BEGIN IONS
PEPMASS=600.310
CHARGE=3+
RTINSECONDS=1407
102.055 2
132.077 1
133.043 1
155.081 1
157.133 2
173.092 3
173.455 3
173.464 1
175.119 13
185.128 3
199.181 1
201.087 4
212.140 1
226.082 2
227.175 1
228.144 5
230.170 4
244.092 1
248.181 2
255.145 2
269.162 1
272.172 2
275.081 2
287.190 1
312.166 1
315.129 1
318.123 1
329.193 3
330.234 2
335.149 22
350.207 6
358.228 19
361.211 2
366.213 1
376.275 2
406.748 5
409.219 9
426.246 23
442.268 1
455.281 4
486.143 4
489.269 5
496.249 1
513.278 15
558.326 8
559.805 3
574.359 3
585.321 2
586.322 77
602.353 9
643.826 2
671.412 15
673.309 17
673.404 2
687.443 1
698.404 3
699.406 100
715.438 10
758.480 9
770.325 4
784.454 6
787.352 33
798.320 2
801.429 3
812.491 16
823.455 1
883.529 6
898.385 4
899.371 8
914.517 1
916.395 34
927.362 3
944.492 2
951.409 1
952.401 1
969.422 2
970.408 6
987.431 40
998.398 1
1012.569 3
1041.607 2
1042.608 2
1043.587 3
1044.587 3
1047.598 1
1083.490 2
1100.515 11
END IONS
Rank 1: [TMT6plex]-GAPMLLAENC[Carbamidomethyl]SPGPR (0.99)
PTMs: a TMT 6/10/11-plex tag on the N-terminus and carbamidomethylation on C10
Intensity explained: 78%
Cleavages seen: 14 of 14
Protein: Ciliary microtubule associated protein 1A (CIMAP1A, Q96PU9)
Protein positions: 55-69
Taxon: Homo sapiens
Stretches of unproven order: none
Ions assigned: [(699.406, "b5"), (586.322, "b4"), (987.431, "y9"), (916.395, "y8"), (787.352, "y7"), (426.246, "y4"), (358.228, "b2"), (673.309, "y6"), (812.491, "b6"), (513.278, "y5"), (671.412, "a5"), (175.119, "y1"), (1100.515, "y10"), (409.219, "y4-NH3"), (558.326, "a4"), (899.371, "y8-NH3"), (883.529, "b7"), (970.408, "y9-NH3"), (770.325, "y7-NH3"), (230.170, "cleaved tag"), (201.087, "int(AE)"), (898.385, "y8-H2O"), (455.281, "b3"), (173.092, "int(AE-CO)"), (1012.569, "b8"), (185.128, "int(LA)"), (329.193, "y3"), (157.133, "int(LA-CO)"), (272.172, "y2"), (255.145, "y2-NH3"), (969.422, "y9-H2O"), (1083.490, "y10-NH3"), (226.082, "int(EN-H2O)"), (330.234, "a2"), (275.081, "int(NC[Carbamidomethyl])"), (102.055, "Imm-E"), (133.043, "Imm-C(cam)"), (315.129, "int(AEN)"), (227.175, "int(LL)"), (287.190, "b1"), (496.249, "y5-NH3"), (244.092, "int(EN)"), (155.081, "int(PG)"), (199.181, "int(LL-CO)"), (312.166, "y3-NH3")]

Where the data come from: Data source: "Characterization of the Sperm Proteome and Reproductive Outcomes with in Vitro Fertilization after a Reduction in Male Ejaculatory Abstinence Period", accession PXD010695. The sample was prepared from Homo sapiens. The protein sample was treated with trypsin for digestion. Instrument: Orbitrap Fusion, HCD.